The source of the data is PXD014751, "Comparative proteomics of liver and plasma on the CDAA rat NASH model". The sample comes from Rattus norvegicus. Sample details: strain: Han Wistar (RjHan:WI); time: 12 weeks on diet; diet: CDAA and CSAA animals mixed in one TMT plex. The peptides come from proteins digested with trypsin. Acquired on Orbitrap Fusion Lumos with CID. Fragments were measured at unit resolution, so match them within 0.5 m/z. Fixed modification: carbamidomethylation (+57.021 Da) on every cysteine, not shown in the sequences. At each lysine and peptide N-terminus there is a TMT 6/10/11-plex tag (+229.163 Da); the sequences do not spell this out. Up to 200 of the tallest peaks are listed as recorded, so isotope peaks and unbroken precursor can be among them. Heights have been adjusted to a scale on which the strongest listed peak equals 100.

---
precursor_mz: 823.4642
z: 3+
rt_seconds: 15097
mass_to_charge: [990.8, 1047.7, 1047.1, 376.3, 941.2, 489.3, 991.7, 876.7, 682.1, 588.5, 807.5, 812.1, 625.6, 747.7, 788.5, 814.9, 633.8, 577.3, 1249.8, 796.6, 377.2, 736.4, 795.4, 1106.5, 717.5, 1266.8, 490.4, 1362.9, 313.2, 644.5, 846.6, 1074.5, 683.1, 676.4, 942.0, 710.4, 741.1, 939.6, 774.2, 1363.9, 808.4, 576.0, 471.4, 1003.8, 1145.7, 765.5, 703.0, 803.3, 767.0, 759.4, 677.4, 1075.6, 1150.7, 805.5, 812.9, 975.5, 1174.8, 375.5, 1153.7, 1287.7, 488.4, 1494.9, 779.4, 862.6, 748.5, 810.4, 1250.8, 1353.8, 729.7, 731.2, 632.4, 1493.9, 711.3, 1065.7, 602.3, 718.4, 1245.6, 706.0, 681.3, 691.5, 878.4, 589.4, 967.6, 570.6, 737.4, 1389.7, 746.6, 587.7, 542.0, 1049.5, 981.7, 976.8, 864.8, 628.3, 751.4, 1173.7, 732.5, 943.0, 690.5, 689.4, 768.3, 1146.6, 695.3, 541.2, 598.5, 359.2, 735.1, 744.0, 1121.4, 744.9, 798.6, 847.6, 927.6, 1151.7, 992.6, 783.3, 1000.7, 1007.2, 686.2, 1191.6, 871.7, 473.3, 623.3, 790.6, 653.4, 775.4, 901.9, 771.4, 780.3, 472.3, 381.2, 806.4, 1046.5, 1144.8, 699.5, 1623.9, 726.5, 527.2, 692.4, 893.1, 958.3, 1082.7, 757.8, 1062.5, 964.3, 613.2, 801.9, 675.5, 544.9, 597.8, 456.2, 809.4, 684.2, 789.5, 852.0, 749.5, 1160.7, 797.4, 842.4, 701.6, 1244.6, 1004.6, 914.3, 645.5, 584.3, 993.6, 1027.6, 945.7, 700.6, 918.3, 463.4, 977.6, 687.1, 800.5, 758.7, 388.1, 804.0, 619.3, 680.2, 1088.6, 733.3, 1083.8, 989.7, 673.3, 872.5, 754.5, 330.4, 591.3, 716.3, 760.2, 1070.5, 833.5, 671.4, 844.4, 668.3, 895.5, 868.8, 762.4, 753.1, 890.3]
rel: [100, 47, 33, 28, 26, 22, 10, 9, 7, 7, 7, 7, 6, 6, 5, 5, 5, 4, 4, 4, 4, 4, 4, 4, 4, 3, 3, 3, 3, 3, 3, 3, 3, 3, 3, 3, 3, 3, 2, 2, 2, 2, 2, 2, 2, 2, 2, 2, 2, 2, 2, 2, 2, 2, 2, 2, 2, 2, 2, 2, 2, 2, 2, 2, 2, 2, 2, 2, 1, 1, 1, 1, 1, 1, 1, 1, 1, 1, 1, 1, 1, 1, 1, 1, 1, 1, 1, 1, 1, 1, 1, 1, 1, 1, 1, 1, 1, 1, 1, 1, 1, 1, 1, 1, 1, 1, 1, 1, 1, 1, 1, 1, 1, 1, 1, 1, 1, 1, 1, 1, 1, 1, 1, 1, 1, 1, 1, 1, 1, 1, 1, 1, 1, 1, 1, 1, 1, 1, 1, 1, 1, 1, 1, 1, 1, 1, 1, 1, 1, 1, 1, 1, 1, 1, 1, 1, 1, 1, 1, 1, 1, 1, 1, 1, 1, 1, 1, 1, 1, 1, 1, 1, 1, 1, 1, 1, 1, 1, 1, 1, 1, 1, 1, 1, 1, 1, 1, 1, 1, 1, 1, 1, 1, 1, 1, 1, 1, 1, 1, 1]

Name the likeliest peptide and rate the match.
TYEIAPVFVLMEEEVLK (high, 99%)

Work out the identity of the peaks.
376.3 [y1]; 377.2 [y1 isotope]; 471.4 [y2-H2O]; 472.3 [y2-H2O isotope]; 489.3 [y2]; 490.4 [y2 isotope]; 576.0 [b8^2]; 588.5 [y3]; 589.4 [y3 isotope]; 625.6 [b9^2]; 682.1 [b10^2]; 717.5 [y4]; 718.4 [y4 isotope]; 736.4 [b4]; 737.4 [b4 isotope]; 747.7 [b11^2]; 807.5 [b5]; 808.4 [b5 isotope]; 812.1 [b12^2]; 846.6 [y5]; 847.6 [y5 isotope]; 876.7 [b13^2]; 941.2 [b14^2]; 990.8 [b15^2]; 1047.1 [b16^2]; 1106.5 [y7]; 1249.8 [b9]; 1250.8 [b9 isotope]; 1362.9 [b10]; 1363.9 [b10 isotope]

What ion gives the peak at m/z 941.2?
Ion: b14^2. m/z: 941.2. Corresponds to the first 14 residues (TYEIAPVFVLMEEE), charge 2+.